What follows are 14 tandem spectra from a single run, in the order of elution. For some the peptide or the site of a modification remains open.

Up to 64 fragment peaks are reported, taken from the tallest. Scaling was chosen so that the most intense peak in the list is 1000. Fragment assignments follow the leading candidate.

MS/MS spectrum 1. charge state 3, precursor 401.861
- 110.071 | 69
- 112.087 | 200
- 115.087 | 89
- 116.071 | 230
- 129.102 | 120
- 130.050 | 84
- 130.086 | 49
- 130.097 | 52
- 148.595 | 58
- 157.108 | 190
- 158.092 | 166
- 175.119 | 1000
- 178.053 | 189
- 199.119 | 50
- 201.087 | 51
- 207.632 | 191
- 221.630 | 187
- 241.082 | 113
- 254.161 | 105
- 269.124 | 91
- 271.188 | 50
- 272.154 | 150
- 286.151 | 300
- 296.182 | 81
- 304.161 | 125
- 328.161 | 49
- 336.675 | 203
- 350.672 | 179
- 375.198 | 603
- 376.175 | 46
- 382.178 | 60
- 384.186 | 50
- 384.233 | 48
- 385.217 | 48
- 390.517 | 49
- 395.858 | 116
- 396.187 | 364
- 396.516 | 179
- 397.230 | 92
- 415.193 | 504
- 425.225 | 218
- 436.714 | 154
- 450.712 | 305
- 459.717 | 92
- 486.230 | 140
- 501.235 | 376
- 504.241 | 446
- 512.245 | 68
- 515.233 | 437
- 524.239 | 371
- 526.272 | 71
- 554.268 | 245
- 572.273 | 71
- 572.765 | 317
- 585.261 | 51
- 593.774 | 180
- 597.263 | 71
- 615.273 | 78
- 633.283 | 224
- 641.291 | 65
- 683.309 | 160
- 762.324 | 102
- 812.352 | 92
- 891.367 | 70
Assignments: [(175.119, "y1"), (304.161, "y2"), (375.198, "y3"), (504.241, "y4"), (633.283, "y5"), (762.324, "y6"), (891.367, "y7"), (524.239, "y8++"), (157.108, "b2++"), (221.630, "b3++"), (286.151, "b4++"), (350.672, "b5++"), (415.193, "b6++"), (450.712, "b7++"), (515.233, "b8++"), (158.092, "y1-NH3"), (486.230, "y4-H2O"), (615.273, "y5-H2O"), (296.182, "b2-NH3"), (148.595, "b2-NH3++"), (425.225, "b3-NH3"), (554.268, "b4-NH3"), (683.309, "b5-NH3"), (812.352, "b6-NH3"), (395.858, "prec-H2O+++"), (396.187, "prec-NH3+++"), (201.087, "EA internal"), (112.087, "R-NH3 immonium")]
Sequences that fit:
  RREEEEAER | 99%
Modifications: none
Molecular formula: C46H78N18O20
Share of listed intensity explained: 64%

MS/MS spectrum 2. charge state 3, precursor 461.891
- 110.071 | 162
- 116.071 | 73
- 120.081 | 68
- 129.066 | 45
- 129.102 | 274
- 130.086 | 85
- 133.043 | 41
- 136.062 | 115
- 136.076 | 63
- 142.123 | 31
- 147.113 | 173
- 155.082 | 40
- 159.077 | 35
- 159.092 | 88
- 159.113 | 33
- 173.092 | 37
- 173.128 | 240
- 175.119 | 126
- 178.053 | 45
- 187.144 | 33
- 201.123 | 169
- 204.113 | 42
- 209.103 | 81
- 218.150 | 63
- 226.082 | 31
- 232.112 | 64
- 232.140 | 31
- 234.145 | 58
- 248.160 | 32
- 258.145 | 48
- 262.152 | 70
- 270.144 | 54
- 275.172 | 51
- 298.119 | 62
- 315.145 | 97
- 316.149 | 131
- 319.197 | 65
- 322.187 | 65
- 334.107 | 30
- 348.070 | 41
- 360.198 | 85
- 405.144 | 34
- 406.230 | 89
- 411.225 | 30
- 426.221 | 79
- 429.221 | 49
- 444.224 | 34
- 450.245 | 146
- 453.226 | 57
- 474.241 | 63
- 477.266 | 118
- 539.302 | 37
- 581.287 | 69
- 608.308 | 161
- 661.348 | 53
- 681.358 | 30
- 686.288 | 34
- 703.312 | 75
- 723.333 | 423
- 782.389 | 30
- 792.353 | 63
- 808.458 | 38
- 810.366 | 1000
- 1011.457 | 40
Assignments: [(175.119, "y1"), (360.198, "y3"), (474.241, "y4"), (703.312, "y6"), (209.103, "b2"), (322.187, "b3"), (450.245, "b4"), (581.287, "b5"), (686.288, "y6-NH3"), (110.071, "H immonium")]
Sequences that fit:
  AHIQMVNDNGQR isolated at M+1 | 90%
Modifications: none
Molecular formula: C55H91N21O19S
Share of listed intensity explained: 15%

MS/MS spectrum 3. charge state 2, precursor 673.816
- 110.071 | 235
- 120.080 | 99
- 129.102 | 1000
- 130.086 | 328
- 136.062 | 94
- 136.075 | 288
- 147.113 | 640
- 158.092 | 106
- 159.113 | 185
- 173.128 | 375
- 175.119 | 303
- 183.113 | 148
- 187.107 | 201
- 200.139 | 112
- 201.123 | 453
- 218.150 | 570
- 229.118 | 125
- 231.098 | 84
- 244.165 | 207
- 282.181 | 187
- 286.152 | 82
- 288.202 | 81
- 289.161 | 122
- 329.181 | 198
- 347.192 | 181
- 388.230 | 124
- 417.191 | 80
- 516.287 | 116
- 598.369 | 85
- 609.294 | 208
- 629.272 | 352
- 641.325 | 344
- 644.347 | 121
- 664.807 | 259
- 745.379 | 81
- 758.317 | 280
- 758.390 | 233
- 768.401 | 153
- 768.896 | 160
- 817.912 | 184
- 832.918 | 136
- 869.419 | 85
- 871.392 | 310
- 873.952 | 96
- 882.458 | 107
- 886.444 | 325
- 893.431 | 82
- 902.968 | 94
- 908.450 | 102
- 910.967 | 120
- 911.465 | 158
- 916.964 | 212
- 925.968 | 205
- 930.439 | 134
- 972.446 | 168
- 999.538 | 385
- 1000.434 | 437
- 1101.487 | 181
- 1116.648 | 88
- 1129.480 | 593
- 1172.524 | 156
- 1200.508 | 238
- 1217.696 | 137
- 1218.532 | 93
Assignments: [(147.113, "y1"), (218.150, "y2"), (347.192, "y3"), (930.439, "y8"), (609.294, "y10++"), (286.152, "b2"), (417.191, "b3"), (629.272, "b5"), (758.317, "b6"), (871.392, "b7"), (1000.434, "b8"), (1129.480, "b9"), (1200.508, "b10"), (129.102, "y1-H2O"), (130.086, "y1-NH3"), (200.139, "y2-H2O"), (201.123, "y2-NH3"), (329.181, "y3-H2O"), (972.446, "a8"), (1101.487, "a9"), (1172.524, "a10"), (664.807, "prec-H2O++")]
Sequences that fit:
  ERMPDELEEAK | 99%
Modifications: none
Molecular formula: C55H91N15O22S
Share of listed intensity explained: 50%

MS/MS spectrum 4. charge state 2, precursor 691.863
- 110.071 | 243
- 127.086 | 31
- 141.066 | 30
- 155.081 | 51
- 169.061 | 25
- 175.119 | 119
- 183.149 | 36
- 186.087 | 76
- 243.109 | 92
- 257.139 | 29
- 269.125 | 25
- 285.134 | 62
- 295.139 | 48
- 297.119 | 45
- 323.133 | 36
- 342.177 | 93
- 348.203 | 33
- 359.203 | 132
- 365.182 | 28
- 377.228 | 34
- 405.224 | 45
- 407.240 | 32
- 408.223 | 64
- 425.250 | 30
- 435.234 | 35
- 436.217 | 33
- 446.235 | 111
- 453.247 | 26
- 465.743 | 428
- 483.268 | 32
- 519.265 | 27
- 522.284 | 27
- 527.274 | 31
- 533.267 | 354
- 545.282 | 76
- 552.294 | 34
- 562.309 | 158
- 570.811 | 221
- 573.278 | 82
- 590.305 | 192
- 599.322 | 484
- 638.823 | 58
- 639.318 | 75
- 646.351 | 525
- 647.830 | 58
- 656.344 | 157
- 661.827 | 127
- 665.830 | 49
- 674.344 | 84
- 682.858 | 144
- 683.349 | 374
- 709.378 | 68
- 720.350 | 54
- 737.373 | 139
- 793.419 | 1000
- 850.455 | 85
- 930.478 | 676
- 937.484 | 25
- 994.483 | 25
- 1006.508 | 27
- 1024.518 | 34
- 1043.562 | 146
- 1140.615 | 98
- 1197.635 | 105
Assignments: [(175.119, "y1"), (359.203, "y3"), (446.235, "y4"), (533.267, "y5"), (646.351, "y6"), (793.419, "y7"), (930.478, "y8"), (465.743, "y8++"), (1043.562, "y9"), (522.284, "y9++"), (1140.615, "y10"), (570.811, "y10++"), (1197.635, "y11"), (599.322, "y11++"), (656.344, "y12++"), (186.087, "b2"), (243.109, "b3"), (453.247, "b5"), (590.305, "b6"), (737.373, "b7"), (850.455, "b8"), (937.484, "b9"), (1024.518, "b10"), (342.177, "y3-NH3"), (647.830, "y12-NH3++"), (169.061, "b2-NH3"), (323.133, "b4-NH3"), (435.234, "b5-H2O"), (436.217, "b5-NH3"), (573.278, "b6-NH3"), (720.350, "b7-NH3"), (1006.508, "b10-H2O"), (425.250, "a5"), (562.309, "a6"), (709.378, "a7"), (682.858, "prec-H2O++"), (683.349, "prec-NH3++"), (127.086, "GP-CO internal"), (155.081, "GP internal"), (257.139, "HF-CO internal"), (269.125, "NGP internal"), (285.134, "HF internal"), (348.203, "PLH internal"), (405.224, "GPLH internal"), (110.071, "H immonium")]
Sequences that fit:
  ANGPLHFISSPSR | 99%
Modifications: none
Molecular formula: C61H95N19O18
Share of listed intensity explained: 88%

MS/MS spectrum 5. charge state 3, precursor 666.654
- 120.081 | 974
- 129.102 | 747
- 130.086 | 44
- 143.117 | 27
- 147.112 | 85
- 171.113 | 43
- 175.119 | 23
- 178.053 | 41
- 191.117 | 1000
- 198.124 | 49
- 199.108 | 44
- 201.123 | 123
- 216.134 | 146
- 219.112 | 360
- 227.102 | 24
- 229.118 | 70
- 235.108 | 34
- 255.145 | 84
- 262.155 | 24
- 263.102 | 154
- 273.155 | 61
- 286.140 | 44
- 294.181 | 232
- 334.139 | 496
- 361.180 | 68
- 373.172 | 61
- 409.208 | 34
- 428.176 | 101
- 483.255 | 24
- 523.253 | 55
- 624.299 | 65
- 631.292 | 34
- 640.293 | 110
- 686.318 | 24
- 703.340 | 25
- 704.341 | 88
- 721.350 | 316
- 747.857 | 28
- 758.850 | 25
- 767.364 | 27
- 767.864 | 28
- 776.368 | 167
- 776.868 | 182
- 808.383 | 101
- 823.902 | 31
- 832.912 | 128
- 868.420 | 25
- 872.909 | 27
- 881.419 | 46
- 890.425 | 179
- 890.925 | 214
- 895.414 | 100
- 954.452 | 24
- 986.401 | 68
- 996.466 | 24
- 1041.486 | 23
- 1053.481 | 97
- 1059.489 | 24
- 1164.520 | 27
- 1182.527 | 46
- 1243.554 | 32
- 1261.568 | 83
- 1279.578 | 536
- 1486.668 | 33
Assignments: [(147.112, "y1"), (294.181, "y2"), (409.208, "y3"), (523.253, "y4"), (624.299, "y5"), (721.350, "y6"), (361.180, "y6++"), (808.383, "y7"), (895.414, "y8"), (996.466, "y9"), (1053.481, "y10"), (1182.527, "y11"), (1279.578, "y12"), (640.293, "y12++"), (704.341, "y13++"), (747.857, "y14++"), (776.368, "y15++"), (832.912, "y16++"), (890.425, "y17++"), (219.112, "b2"), (334.139, "b3"), (129.102, "y1-H2O"), (130.086, "y1-NH3"), (703.340, "y6-H2O"), (1164.520, "y11-H2O"), (1261.568, "y12-H2O"), (631.292, "y12-H2O++"), (767.364, "y15-H2O++"), (823.902, "y16-H2O++"), (881.419, "y17-H2O++"), (191.117, "a2"), (143.117, "LG-CO internal"), (171.113, "LG internal"), (198.124, "SK-H2O internal"), (199.108, "PT internal"), (201.123, "DL-CO internal"), (216.134, "SK internal"), (227.102, "PE internal"), (229.118, "DL internal"), (235.108, "FD-CO internal"), (255.145, "GSK-H2O internal"), (263.102, "FD internal"), (273.155, "GSK internal"), (286.140, "DLG internal"), (373.172, "DLGS internal"), (428.176, "PTND internal"), (120.081, "F immonium"), (767.864, "y15-H2O++ 13C"), (776.868, "y15++ 13C"), (890.925, "y17++ 13C")]
Sequences that fit:
  AFDLGSKPEGTSSPTNDFK | 99%
Modifications: none
Molecular formula: C87H132N22O32
Share of listed intensity explained: 95%

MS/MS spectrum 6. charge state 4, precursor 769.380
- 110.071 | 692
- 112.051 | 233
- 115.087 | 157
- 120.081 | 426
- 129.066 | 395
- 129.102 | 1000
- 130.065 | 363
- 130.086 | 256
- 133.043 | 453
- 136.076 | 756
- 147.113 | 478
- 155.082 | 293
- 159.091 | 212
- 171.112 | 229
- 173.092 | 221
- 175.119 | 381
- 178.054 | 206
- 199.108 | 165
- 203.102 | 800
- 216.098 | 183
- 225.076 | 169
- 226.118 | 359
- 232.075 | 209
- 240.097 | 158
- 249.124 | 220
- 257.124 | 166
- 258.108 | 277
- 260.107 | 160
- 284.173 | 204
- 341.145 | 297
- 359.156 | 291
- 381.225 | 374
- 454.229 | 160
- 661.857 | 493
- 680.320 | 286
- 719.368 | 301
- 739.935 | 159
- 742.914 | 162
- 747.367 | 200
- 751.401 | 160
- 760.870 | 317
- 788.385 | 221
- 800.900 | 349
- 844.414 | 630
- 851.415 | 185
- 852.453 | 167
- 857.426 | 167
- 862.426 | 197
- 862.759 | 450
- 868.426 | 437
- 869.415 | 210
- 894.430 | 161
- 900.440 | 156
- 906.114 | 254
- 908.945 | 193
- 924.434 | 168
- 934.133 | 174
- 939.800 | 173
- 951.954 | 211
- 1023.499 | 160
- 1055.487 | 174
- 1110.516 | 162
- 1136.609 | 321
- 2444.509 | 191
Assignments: [(147.113, "y1"), (284.173, "y2"), (381.225, "y3"), (852.453, "y7"), (1136.609, "y10"), (661.857, "y12++"), (719.368, "y13++"), (800.900, "y14++"), (844.414, "y15++"), (951.954, "y17++"), (868.426, "y24+++"), (906.114, "y25+++"), (939.800, "y26+++"), (129.066, "b2"), (258.108, "b3"), (359.156, "b4"), (129.102, "y1-H2O"), (130.086, "y1-NH3"), (240.097, "b3-H2O"), (341.145, "b4-H2O"), (454.229, "b5-H2O"), (171.112, "IG internal"), (216.098, "SQ internal"), (110.071, "H immonium"), (136.076, "Y immonium")]
Sequences that fit:
  AGETIGSLKDEASQSYDSVGQVKDDLPHK | 99%
Modifications: none
Molecular formula: C130H208N36O50
Share of listed intensity explained: 49%

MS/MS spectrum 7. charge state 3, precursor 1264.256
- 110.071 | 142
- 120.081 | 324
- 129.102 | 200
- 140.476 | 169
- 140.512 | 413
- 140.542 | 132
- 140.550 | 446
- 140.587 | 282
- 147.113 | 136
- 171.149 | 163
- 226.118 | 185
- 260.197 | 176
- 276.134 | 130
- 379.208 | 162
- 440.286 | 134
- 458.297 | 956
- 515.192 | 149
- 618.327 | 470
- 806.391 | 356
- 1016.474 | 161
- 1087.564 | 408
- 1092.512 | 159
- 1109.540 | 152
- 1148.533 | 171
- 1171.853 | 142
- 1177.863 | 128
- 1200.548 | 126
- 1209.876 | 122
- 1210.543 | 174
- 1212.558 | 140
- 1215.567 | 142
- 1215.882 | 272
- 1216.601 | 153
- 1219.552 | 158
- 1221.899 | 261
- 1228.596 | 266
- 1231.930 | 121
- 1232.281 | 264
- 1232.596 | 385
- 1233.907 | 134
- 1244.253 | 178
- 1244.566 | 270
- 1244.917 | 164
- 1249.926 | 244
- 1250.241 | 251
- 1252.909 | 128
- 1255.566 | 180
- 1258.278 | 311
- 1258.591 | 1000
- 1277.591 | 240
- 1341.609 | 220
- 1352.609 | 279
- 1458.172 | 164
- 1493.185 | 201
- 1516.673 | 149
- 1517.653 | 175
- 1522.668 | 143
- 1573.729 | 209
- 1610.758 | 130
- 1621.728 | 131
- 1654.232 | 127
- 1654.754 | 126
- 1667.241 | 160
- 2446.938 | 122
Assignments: none
Sequences that fit: no reliable match

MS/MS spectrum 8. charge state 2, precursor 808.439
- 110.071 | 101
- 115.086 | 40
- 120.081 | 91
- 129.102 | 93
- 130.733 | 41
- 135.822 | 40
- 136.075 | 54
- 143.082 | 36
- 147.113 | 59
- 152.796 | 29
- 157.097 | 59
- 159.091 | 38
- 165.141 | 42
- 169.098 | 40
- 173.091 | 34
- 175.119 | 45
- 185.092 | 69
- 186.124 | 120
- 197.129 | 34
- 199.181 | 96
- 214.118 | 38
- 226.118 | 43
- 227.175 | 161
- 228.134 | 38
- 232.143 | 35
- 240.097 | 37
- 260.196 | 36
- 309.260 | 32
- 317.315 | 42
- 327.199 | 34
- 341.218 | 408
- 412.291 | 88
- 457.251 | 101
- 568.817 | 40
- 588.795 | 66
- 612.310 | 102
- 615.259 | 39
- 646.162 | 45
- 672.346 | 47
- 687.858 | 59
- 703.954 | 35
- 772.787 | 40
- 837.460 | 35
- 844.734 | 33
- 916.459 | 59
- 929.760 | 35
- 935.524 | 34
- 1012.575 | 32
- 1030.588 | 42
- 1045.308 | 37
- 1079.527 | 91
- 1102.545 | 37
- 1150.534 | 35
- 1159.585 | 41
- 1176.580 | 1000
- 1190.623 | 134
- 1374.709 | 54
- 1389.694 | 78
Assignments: [(175.119, "y1"), (232.143, "y2"), (457.251, "y4"), (672.346, "y6"), (916.459, "y8"), (1079.527, "y9"), (1176.580, "y10"), (588.795, "y10++"), (1389.694, "y12"), (227.175, "b2"), (341.218, "b3"), (199.181, "a2"), (186.124, "NV-CO internal"), (197.129, "VP internal"), (214.118, "NV internal"), (226.118, "PQ internal"), (228.134, "LN internal"), (136.075, "Y immonium")]
Sequences that fit:
  ILNVPYMLNTPQGR | 98%
Modifications: none
Molecular formula: C72H118N20O20S
Share of listed intensity explained: 56%

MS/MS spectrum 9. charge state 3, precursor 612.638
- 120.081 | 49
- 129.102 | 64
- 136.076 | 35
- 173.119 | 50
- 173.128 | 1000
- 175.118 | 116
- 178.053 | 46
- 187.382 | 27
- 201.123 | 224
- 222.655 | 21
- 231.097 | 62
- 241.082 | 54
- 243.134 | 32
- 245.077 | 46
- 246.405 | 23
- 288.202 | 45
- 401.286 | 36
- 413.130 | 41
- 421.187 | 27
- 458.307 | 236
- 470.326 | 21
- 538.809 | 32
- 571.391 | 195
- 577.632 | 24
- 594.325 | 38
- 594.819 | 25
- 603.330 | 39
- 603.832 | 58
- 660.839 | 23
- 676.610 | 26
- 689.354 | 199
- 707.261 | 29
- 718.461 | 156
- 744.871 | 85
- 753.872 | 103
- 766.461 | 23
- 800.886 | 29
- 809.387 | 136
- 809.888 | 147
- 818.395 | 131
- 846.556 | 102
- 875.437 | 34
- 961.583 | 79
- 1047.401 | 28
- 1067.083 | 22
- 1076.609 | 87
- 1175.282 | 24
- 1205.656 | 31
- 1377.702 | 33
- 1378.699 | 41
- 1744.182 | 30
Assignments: [(175.118, "y1"), (288.202, "y2"), (401.286, "y3"), (458.307, "y4"), (571.391, "y5"), (718.461, "y6"), (846.556, "y7"), (961.583, "y8"), (1076.609, "y9"), (538.809, "y9++"), (1205.656, "y10"), (603.330, "y10++"), (660.839, "y11++"), (1377.702, "y12"), (689.354, "y12++"), (753.872, "y13++"), (818.395, "y14++"), (201.123, "b2"), (594.325, "y10-H2O++"), (594.819, "y10-NH3++"), (744.871, "y13-H2O++"), (809.387, "y14-H2O++"), (809.888, "y14-NH3++"), (173.128, "a2"), (243.134, "LE internal"), (245.077, "DE internal"), (120.081, "F immonium"), (603.832, "y10++ 13C"), (1378.699, "y12 13C")]
Sequences that fit:
  SLEEGDEDDKFLGLLR | 99%
Modifications: none
Molecular formula: C79H126N20O30
Share of listed intensity explained: 83%

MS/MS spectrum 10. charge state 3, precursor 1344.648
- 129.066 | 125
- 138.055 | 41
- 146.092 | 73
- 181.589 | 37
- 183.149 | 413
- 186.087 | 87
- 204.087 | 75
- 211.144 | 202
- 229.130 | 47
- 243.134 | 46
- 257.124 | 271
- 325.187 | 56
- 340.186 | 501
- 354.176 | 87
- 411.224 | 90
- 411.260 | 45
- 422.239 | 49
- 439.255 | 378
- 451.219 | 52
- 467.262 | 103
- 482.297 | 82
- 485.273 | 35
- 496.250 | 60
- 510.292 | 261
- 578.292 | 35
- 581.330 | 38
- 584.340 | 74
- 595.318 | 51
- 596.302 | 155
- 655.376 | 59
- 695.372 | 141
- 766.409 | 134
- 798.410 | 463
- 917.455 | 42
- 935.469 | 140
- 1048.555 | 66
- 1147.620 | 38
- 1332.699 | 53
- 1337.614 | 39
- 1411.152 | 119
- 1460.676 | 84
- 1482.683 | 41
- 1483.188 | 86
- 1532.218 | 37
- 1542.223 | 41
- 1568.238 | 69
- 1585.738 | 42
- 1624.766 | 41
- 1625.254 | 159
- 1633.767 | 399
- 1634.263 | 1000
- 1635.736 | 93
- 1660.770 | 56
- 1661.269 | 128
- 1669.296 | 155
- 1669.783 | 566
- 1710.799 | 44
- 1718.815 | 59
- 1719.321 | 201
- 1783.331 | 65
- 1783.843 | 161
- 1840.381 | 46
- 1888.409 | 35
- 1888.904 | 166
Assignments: [(798.410, "y9"), (935.469, "y10"), (1048.555, "y11"), (1147.620, "y12"), (1332.699, "y14"), (1633.767, "y30++"), (1669.296, "y31++"), (1718.815, "y32++"), (1783.331, "y33++"), (1888.409, "y35++"), (129.066, "b2"), (257.124, "b3"), (354.176, "b4"), (467.262, "b5"), (596.302, "b6"), (695.372, "b7"), (766.409, "b8"), (186.087, "y2-H2O"), (1624.766, "y30-H2O++"), (1625.254, "y30-NH3++"), (1660.770, "y31-NH3++"), (578.292, "b6-H2O"), (229.130, "a3"), (340.186, "PIE internal"), (439.255, "PIEV internal"), (496.250, "PNGGAV internal"), (510.292, "PIEVA internal"), (1634.263, "y30++ 13C"), (1661.269, "y31-NH3++ 13C"), (1669.783, "y31++ 13C"), (1719.321, "y32++ 13C"), (1783.843, "y33++ 13C")]
Sequences that fit:
  AGQPIEVAPSYVFLAC[Carbamidomethyl]NHC[Carbamidomethyl]SSYFTGQVLHPNGGAVVNA | 90%
Modifications: carbamidomethylation on C16 and carbamidomethylation on C19
Molecular formula: C179H267N49O54S2
Share of listed intensity explained: 71%

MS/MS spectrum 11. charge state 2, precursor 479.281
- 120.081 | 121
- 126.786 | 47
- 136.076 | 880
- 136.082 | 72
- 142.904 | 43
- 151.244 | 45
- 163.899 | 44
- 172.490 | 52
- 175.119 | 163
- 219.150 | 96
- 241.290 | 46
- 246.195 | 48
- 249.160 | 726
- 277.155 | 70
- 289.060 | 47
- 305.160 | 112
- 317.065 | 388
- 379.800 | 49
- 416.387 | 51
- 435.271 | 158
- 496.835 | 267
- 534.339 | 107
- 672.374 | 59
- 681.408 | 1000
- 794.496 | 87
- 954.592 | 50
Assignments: [(175.119, "y1"), (435.271, "y3"), (534.339, "y4"), (681.408, "y5"), (794.496, "y6"), (277.155, "b2"), (305.160, "y2-NH3"), (249.160, "a2"), (120.081, "F immonium"), (136.076, "Y immonium")]
Sequences that fit:
  YIFVLFR | 90%
Modifications: none
Molecular formula: C50H72N10O9
Share of listed intensity explained: 71%

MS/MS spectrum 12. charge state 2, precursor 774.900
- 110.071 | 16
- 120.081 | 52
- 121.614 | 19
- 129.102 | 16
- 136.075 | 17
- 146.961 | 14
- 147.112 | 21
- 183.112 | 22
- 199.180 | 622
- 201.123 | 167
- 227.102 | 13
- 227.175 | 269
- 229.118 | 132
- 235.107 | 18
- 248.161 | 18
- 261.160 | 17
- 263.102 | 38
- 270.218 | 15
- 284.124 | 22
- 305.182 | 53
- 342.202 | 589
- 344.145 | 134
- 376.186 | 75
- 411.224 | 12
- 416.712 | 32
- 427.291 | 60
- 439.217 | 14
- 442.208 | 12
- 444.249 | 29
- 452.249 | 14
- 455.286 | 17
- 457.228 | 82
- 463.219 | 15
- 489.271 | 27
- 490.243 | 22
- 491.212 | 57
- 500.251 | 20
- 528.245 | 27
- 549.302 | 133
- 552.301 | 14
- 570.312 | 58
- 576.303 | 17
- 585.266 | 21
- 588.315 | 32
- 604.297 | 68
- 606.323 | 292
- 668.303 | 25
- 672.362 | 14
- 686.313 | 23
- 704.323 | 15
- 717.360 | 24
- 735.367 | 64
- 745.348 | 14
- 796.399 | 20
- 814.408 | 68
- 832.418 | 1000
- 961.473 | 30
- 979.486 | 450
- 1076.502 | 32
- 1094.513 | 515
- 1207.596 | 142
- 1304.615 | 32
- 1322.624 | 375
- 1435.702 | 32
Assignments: [(147.112, "y1"), (248.161, "y2"), (305.182, "y3"), (452.249, "y4"), (549.302, "y5"), (606.323, "y6"), (735.367, "y7"), (832.418, "y8"), (416.712, "y8++"), (979.486, "y9"), (490.243, "y9++"), (1094.513, "y10"), (1207.596, "y11"), (604.297, "y11++"), (1322.624, "y12"), (1435.702, "y13"), (227.175, "b2"), (342.202, "b3"), (455.286, "b4"), (570.312, "b5"), (129.102, "y1-H2O"), (588.315, "y6-H2O"), (717.360, "y7-H2O"), (814.408, "y8-H2O"), (961.473, "y9-H2O"), (1076.502, "y10-H2O"), (1304.615, "y12-H2O"), (552.301, "b5-H2O"), (199.180, "a2"), (427.291, "a4"), (201.123, "LD-CO internal"), (227.102, "PE internal"), (229.118, "LD internal"), (235.107, "DF-CO internal"), (263.102, "DF internal"), (284.124, "PEG internal"), (344.145, "DID internal"), (376.186, "IDF internal"), (457.228, "LDID internal"), (491.212, "DIDF internal"), (528.245, "PEGPF internal"), (585.266, "PEGPFG internal"), (120.081, "F immonium")]
Sequences that fit:
  LLDIDFPEGPFGTK | 99%
Modifications: none
Molecular formula: C73H109N15O22
Share of listed intensity explained: 94%

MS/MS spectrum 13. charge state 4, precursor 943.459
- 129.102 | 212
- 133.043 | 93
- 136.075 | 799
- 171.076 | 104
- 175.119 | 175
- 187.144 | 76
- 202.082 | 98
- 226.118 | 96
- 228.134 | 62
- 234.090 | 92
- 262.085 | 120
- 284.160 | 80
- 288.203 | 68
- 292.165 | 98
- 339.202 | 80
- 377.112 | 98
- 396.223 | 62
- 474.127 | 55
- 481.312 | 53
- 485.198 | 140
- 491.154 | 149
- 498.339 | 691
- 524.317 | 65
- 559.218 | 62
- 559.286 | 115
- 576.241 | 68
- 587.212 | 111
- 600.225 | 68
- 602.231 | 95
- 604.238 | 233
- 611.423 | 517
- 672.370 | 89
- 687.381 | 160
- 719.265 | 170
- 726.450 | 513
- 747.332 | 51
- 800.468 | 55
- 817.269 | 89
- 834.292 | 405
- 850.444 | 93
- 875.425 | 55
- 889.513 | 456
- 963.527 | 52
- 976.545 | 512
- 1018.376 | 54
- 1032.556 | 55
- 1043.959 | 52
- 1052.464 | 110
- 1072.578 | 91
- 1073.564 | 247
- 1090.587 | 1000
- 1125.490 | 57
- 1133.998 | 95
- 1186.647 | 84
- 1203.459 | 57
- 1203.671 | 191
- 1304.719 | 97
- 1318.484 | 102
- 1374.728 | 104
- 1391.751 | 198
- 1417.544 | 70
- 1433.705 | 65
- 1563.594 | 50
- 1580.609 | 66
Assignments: [(175.119, "y1"), (288.203, "y2"), (498.339, "y4"), (611.423, "y5"), (726.450, "y6"), (889.513, "y7"), (976.545, "y8"), (1090.587, "y9"), (1203.671, "y10"), (1304.719, "y11"), (1391.751, "y12"), (262.085, "b2"), (377.112, "b3"), (491.154, "b4"), (604.238, "b5"), (719.265, "b6"), (834.292, "b7"), (1018.376, "b9"), (1203.459, "b11"), (1318.484, "b12"), (1417.544, "b13"), (1580.609, "b14"), (1052.464, "b19++"), (1133.998, "b20++"), (481.312, "y4-NH3"), (1072.578, "y9-H2O"), (1073.564, "y9-NH3"), (1186.647, "y10-NH3"), (1374.728, "y12-NH3"), (474.127, "b4-NH3"), (587.212, "b5-NH3"), (817.269, "b7-NH3"), (1563.594, "b14-NH3"), (1043.959, "b19-NH3++"), (1125.490, "b20-NH3++"), (133.043, "a1"), (234.090, "a2"), (576.241, "a5"), (202.082, "SN internal"), (226.118, "PQ internal"), (228.134, "NL internal"), (292.165, "YK internal"), (339.202, "PQL internal"), (396.223, "PQLG internal"), (485.198, "PSNAD internal"), (559.286, "PQLGY internal"), (672.370, "PQLGYI internal"), (136.075, "Y immonium")]
Sequences that fit:
  C[Carbamidomethyl]TDNLDDPSNADVYKPQLGYISTLNSYDLPILR | 99%
Modifications: carbamidomethylation on C1
Molecular formula: C165H256N42O57S
Share of listed intensity explained: 87%

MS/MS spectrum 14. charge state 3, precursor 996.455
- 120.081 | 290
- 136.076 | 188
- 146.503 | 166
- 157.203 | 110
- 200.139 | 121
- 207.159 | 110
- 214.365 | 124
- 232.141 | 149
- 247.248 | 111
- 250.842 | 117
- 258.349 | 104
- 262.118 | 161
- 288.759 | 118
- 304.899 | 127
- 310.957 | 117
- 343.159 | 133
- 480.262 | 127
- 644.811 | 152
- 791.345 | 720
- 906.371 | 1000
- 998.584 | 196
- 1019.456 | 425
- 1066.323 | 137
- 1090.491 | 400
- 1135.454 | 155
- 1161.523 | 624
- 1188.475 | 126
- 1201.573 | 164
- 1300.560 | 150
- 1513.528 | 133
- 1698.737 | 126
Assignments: [(232.141, "y2"), (791.345, "y7"), (906.371, "y8"), (1019.456, "y9"), (1090.491, "y10"), (1161.523, "y11"), (262.118, "b3"), (1300.560, "b12"), (343.159, "LND internal"), (120.081, "F immonium")]
Sequences that fit:
  GFGFVTMSNETELNDAIAALDGQNMEGR | 90%
Modifications: none
Molecular formula: C125H195N35O46S2
Share of listed intensity explained: 59%

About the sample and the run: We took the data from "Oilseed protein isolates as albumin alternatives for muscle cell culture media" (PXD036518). Sample conditions: organism: Brassica napus; material: rapeseed protein isolate; extract: alkaline extraction, acid precipitation, soluble at pH 7.2, ultrafiltration 3 kDa. Enzyme used for proteolysis: trypsin. MS instrument: Orbitrap Exploris 480 | fragmentation: HCD.